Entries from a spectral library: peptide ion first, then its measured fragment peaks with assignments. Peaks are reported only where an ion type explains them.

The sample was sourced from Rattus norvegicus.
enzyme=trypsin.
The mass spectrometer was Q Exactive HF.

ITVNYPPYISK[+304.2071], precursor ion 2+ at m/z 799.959
<pre>
136.076=20.9 Y immonium
187.144=8.5 a2
197.128=14.7 b2-18
215.139=14.9 b2
296.197=20.6 b3-18
305.214=11.3 tag ion
428.250=11.7 b4
451.320=32.6 y1
538.352=100.0 y2
651.437=22.1 y3
814.500=8.0 y4
911.552=15.8 y5
</pre>
Probability correct: 0.99